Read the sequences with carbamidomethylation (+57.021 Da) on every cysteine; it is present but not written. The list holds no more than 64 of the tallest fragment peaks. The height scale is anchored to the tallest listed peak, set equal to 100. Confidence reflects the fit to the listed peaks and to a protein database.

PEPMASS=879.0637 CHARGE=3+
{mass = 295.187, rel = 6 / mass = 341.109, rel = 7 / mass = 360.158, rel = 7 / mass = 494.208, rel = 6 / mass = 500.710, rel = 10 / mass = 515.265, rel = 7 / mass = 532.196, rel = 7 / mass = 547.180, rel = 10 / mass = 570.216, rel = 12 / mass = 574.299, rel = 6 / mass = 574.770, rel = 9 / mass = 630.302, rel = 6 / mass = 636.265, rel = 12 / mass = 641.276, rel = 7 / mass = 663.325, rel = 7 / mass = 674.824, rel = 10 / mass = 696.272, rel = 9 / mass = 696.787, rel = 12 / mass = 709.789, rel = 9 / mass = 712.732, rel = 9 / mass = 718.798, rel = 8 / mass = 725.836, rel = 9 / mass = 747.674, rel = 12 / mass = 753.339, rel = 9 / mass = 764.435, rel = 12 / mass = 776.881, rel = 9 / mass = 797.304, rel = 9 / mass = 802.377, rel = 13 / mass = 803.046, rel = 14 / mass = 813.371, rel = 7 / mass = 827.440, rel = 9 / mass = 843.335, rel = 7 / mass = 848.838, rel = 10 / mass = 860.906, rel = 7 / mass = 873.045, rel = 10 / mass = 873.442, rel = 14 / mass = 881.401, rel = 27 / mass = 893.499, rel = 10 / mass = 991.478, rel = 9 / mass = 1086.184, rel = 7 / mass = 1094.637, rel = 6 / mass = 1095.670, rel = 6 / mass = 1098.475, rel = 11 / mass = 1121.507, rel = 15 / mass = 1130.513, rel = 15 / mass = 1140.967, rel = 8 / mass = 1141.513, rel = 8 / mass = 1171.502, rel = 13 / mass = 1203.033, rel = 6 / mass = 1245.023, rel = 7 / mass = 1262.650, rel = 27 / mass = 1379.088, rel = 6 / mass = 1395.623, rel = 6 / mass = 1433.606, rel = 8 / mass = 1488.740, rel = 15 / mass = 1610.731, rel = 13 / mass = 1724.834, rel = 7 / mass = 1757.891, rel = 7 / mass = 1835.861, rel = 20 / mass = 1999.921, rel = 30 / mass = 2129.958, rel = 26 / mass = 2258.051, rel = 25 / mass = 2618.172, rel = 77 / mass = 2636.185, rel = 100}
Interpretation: ETFQMYDKDESGYVDRETFFK
Est. probability: 90%
Other possibilities: none
Mods: none
Elemental formula: C118H167N27O40S
Precursor error: +4.1 ppm
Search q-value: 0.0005
Protein match: EF-hand domain-containing protein 1 (Efhc1, Q9D9T8)
Location: 589-609
Species: Mus musculus
Residues whose order the peaks leave open: E1-T2, M5-Y6, K8-E10, S11-D15, R16-F19
Matched peaks:
b3-H2O+	360.158
y11++	674.824
y18+++	753.339
y6+	827.440
y14++	860.906
parent-H2O+++	873.045
b19++	1171.502
y19++	1203.033
b20++	1245.023
y15+	1835.861
y17+	2129.958
y18+	2258.051

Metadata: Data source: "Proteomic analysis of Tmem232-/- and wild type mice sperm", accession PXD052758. The sample was taken from Mus musculus. Experimental condition: material: sperm from caudal epididymis; time: 8 weeks old; multiplexed genotypes: Tmem232 knockout and wild type. Digestion of the proteins employed trypsin. The spectra were recorded on timsTOF Pro. Where isotope peaks gave a fragment's charge, it was converted to its singly charged m/z.